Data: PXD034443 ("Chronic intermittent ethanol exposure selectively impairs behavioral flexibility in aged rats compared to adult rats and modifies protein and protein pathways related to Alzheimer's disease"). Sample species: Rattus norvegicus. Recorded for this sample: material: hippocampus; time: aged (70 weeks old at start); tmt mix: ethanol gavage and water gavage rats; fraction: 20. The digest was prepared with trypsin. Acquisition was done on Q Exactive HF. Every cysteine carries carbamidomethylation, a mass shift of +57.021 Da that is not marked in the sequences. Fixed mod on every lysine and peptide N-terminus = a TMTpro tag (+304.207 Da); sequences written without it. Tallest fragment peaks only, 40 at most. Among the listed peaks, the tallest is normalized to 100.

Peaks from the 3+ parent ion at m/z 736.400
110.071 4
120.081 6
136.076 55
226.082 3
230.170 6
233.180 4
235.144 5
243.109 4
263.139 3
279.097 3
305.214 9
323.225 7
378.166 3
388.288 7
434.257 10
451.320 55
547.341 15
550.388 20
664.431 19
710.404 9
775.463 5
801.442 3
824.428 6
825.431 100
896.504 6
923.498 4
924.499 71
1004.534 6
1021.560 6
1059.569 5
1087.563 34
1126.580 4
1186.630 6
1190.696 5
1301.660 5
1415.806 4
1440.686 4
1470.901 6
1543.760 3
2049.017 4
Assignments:
  451.32 y1 +K
  550.39 y2 +V
  664.43 y3 +N
  1021.56 y6 +DNQ
  434.26 b1 +E
  547.34 b2 +L
  710.40 b3 +Y
  825.43 b4 +D
  924.50 b5 +V
  1087.56 b6 +Y
  1186.63 b7 +V
  1301.66 b8 +D
  1543.76 b10 +NQ
  775.46 y4-NH3
  1004.53 y6-NH3
  896.50 a5
  1059.57 a6
  235.14 int(VY-CO)
  243.11 int(NQ)
  263.14 int(VY)
  279.10 int(YD)
  378.17 int(YDV)
  136.08 immonium Y
  305.21 intact tag
Peptide: ELYDVYVDNQNVK
Confidence: 0.99
Modified residues: only the fixed ones
Elemental formula: C87[13C]14H157N19[15N]4O31
Theoretical neutral mass: 2206.1767 Da
Protein's organism: Rattus norvegicus